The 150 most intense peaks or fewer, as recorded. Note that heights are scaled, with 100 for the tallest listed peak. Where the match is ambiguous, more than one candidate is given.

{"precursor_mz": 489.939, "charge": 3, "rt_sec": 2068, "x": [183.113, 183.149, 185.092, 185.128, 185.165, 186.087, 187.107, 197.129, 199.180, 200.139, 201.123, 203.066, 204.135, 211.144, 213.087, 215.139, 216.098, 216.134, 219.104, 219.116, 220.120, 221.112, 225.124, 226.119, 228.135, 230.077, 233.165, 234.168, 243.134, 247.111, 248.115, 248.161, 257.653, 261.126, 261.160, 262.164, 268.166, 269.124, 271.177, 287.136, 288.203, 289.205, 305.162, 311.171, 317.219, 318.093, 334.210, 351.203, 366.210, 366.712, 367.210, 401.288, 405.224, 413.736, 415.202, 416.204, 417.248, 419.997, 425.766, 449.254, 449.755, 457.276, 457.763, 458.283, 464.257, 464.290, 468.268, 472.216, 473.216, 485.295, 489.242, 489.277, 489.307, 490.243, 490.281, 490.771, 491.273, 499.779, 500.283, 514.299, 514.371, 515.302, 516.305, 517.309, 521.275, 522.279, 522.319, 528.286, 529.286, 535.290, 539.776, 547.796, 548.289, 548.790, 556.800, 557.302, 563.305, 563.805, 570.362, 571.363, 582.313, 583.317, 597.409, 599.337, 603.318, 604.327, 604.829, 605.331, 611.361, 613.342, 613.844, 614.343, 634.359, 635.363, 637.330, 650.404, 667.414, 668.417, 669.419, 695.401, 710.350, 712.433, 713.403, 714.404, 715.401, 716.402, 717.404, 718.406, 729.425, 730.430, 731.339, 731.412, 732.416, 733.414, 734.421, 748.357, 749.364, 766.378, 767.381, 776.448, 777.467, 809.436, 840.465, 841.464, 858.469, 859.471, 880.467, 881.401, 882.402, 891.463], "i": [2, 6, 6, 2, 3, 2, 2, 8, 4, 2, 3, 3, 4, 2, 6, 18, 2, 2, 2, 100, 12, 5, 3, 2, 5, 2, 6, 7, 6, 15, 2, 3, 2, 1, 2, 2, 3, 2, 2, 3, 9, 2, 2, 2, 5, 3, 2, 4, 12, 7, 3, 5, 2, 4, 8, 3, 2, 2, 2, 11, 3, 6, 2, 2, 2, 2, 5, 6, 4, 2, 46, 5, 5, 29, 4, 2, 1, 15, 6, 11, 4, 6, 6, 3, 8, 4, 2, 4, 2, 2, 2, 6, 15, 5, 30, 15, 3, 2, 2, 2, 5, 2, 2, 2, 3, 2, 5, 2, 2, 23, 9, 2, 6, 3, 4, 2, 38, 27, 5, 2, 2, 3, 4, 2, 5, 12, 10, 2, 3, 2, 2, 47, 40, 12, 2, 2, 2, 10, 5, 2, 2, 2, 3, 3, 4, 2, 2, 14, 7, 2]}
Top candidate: ELLNTANLNPGRR (firm)
Modified residues: none | Bond coverage: 7 of 12 | Protein match: Outer membrane protein assembly factor BamA (CT0266, Q8KFQ6) | Taxon: Chlorobaculum tepidum | Order not shown by the fragments: E1-L2, N7-L8, P10-R13
Fragment matches:
m/z 215.139: a2
m/z 225.124: b2-H2O
m/z 243.134: b2
m/z 269.124: internal NPG
m/z 287.136: internal NTA
m/z 405.224: y7-NH3 2+
m/z 413.736: y7 2+
m/z 449.254: y8 2+
m/z 449.755: y8 2+ iso1
m/z 468.268: y4-NH3
m/z 485.295: y4
m/z 499.779: y9 2+
m/z 500.283: y9 2+ iso1
m/z 547.796: y10-H2O 2+
m/z 548.289: y10-NH3 2+
m/z 548.790: y10-NH3 2+ iso1
m/z 556.800: y10 2+
m/z 557.302: y10 2+ iso1
m/z 582.313: y5-NH3
m/z 583.317: y5-NH3 iso1
m/z 599.337: y5
m/z 604.829: y11-NH3 2+
m/z 605.331: y11-NH3 2+ iso1
m/z 613.342: y11 2+
m/z 613.844: y11 2+ iso1
m/z 614.343: y11 2+ iso2
m/z 695.401: y6-NH3
m/z 809.436: y7-NH3
Further peaks fit a co-eluting peptide: M(ox)VPLGM(ox)LGK, 2+, precursor 489.26. Ions: y2 204.135, b2 247.111, y3 317.219, y4 464.257, y5 521.275, y6 634.359, y7 731.412

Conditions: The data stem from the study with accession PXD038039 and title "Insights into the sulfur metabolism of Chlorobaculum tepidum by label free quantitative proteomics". The sample analysed here came from Chlorobaculum tepidum TLS. Sample conditions: material: extracellular sulfur globules; time: 40 hours post incubation. Peptides were produced with trypsin as the protease. Fragmentation mode: HCD.